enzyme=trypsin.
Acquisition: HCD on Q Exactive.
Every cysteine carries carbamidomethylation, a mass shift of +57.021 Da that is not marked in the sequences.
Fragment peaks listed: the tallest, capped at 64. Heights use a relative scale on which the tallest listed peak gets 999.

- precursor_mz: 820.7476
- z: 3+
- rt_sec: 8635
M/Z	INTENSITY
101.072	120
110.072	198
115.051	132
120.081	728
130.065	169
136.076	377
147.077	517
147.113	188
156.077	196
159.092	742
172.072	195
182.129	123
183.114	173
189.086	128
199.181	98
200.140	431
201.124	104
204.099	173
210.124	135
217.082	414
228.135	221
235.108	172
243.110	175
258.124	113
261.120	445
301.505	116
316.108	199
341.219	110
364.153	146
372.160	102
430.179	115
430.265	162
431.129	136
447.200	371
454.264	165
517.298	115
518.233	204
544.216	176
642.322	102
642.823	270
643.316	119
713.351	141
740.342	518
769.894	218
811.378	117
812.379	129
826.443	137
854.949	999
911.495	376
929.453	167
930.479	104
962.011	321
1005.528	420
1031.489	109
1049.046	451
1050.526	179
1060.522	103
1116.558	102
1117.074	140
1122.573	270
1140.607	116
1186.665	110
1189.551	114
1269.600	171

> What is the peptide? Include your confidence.
TDFSSTLGLLRPGGEPEGESPSVK (prob. 99%)

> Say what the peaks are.
m/z 120.081: immonium F
m/z 147.113: y1+
m/z 189.086: a2+
m/z 217.082: b2+
m/z 364.153: b3+
m/z 430.265: y4+
m/z 517.298: y5+
m/z 713.351: y14++
m/z 769.894: y15++
m/z 826.443: y16++
m/z 854.949: y17++
m/z 911.495: y18++
m/z 929.453: y9+
m/z 962.011: y19++
m/z 1005.528: y20++
m/z 1049.046: y21++
m/z 1122.573: y22++
m/z 1269.600: y13+